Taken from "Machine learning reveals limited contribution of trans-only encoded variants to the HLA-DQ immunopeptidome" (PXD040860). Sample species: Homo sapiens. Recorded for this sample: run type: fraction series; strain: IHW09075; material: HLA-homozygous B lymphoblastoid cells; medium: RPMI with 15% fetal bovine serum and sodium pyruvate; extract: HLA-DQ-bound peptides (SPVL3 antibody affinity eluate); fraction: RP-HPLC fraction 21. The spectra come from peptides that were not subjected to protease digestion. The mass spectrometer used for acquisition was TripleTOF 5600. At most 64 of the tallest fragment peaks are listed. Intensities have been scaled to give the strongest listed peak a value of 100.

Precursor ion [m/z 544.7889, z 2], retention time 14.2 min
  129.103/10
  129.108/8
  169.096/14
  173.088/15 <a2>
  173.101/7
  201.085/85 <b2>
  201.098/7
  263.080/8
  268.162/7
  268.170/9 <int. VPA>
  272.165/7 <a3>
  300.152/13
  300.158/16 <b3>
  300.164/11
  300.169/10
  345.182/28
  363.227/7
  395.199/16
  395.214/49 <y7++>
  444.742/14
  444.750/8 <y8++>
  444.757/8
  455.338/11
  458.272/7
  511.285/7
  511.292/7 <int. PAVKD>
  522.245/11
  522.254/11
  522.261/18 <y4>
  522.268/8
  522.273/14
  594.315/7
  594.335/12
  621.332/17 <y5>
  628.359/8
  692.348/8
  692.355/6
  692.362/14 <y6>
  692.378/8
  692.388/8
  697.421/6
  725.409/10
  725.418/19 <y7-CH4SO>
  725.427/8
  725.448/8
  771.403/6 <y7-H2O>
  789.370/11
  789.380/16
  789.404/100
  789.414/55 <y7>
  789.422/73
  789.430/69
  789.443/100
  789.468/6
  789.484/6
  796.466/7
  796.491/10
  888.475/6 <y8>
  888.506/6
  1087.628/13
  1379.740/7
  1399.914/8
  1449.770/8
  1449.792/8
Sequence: AEVPAVKDM(ox)L
Estimated confidence: secure, 99%
PTMs: oxidation on M9; Chemical formula: C47H81N11O16S; Mass error: +4.5 ppm; Bond coverage: 5 of 9; Observed mass: 1087.563 Da